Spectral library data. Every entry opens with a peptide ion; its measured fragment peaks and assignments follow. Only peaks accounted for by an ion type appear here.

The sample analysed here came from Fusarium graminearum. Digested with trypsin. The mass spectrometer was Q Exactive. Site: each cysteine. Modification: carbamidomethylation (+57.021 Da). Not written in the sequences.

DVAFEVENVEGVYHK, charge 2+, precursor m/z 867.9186
120.081	32	imm. F
129.102	9	y1-H2O
136.076	7	imm. Y
147.113	7	y1
187.108	80	a2
191.118	25	int. AF-CO
201.124	7	int. EV-CO
215.103	96	b2
219.113	33	int. AF
229.119	9	int. EV
249.124	10	int. FE-CO
266.162	18	y2-H2O
277.118	29	int. FE
284.172	31	y2
286.140	100	b3
301.131	23	int. YH
343.161	7	int. VEN
348.157	27	int. AFE
376.187	7	int. FEV
405.214	9	a4
429.224	6	y3-H2O
433.209	19	b4
447.236	48	y3
534.260	7	a5
546.303	6	y4
562.251	21	b5
603.327	41	y5
633.330	5	a6
661.319	5	b6
714.361	9	y6-H2O
732.367	34	y6
831.441	15	y7
945.480	41	y8
1056.517	14	y9-H2O
1074.524	61	y9
1156.565	10	y10-NH3
1173.590	55	y10
1284.625	15	y11-H2O
1302.636	46	y11
1449.706	16	y12
Match confidence: high

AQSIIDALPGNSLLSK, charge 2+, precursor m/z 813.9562
129.102	14	y1-H2O
147.113	7	y1
173.129	16	int. SI-CO
183.077	22	b2-NH3
200.104	68	b2
201.124	17	int. SI
234.145	14	y2
269.125	100	b3-H2O
287.136	52	b3
296.198	6	int. SII-H2O
300.156	16	int. IDA
314.209	8	int. SII
347.229	9	y3
356.157	11	int. PGNS
372.224	10	a4
382.210	52	b4-H2O
400.219	17	b4
429.238	7	int. SIID
460.315	7	y4
469.238	15	int. PGNSL
547.345	12	y5
582.326	24	int. PGNSLL
681.360	8	b7-H2O
718.408	12	y7
797.456	18	y8-H2O
798.440	10	y8-NH3
928.547	51	y9
999.586	37	y10
1097.580	9	y11-NH3
1114.615	66	y11
1227.694	58	y12
1340.791	8	y13
1427.813	21	y14
Match confidence: high

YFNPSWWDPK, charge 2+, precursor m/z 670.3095
120.081	49	imm. F
129.103	13	y1-H2O
130.087	5	y1-NH3
136.076	100	imm. Y
147.113	9	y1
157.097	2	int. PS-CO
159.092	22	imm. W
185.092	3	int. PS
212.104	6	int. NP
226.156	9	y2-H2O
244.166	65	y2
246.125	3	int. SW-CO
262.119	8	int. FN
274.118	5	int. SW
283.145	64	a2
311.140	21	b2
353.159	5	int. PSW-H2O
359.194	6	y3
371.169	5	int. PSW
425.184	5	b3
458.223	3	y7 2+
488.194	5	int. WWD
545.275	9	y4
575.230	2	int. SWWD
672.281	25	int. PSWWD
818.384	7	y6
915.439	28	y7
1029.482	11	y8
Match confidence: high

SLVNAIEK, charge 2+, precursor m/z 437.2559
72.082	24	imm. V
84.045	3	imm. E-H2O
84.082	6	imm. K-NH3
86.097	39	imm. L/I
87.056	5	imm. N
102.056	3	imm. E
129.103	7	y1-H2O
130.087	4	y1-NH3
147.113	7	y1
157.134	1	int. AI-CO
158.092	2	int. NA-CO
173.129	100	a2
183.113	1	b2-H2O
185.129	1	int. AI
185.165	4	int. LV-CO
186.088	4	int. NA
201.124	24	b2
213.161	1	int. LV
214.119	7	int. VN
215.140	1	int. IE-CO
243.134	2	int. IE
258.146	8	y2-H2O
276.156	11	y2
285.156	19	int. VNA
299.172	4	int. NAI
389.240	5	y3
398.242	3	int. LVNA
460.278	6	y4
557.292	2	y5-NH3
574.321	13	y5
673.390	20	y6
Match confidence: high